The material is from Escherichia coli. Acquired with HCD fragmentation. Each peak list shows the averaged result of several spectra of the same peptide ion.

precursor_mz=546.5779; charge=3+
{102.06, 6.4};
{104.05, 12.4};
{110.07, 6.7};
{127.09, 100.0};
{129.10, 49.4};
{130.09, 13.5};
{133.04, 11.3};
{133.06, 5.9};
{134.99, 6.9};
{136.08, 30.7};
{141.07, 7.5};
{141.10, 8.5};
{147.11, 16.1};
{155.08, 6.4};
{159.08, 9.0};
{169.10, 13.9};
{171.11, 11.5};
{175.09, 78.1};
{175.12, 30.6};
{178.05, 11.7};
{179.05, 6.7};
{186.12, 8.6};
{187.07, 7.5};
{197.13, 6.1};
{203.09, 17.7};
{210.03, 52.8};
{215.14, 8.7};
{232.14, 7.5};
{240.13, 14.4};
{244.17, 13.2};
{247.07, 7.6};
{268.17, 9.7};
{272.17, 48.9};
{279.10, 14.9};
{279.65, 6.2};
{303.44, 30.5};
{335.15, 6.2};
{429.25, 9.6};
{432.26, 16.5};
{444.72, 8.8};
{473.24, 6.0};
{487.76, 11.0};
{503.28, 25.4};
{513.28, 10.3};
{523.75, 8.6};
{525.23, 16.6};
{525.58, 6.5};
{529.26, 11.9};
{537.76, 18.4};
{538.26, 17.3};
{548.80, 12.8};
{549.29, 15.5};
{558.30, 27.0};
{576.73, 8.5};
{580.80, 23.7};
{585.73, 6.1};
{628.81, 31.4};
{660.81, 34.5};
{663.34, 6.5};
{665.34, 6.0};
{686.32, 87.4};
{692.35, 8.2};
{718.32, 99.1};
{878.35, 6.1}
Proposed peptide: AMDC[Carbamidomethyl]ADRLM[Oxidation]PAQSR (confidence 90%)
PTMs: carbamidomethylation on C4 and oxidation on M9; Chemical formula: C63H108N22O23S3; Matched intensity: 40%
Peaks accounted for: [(718.32, "y12++"), (686.32, "y12-CH4SO++"), (175.09, "a2"), (660.81, "y11++"), (628.81, "y11-CH4SO++"), (175.12, "y1"), (558.30, "y5"), (580.80, "y10++"), (203.09, "b2"), (549.29, "y10-CH4SO++ isotope"), (548.80, "y10-CH4SO++"), (104.05, "Imm-M"), (133.04, "Imm-C(cam)"), (487.76, "y8++"), (279.65, "y5++")]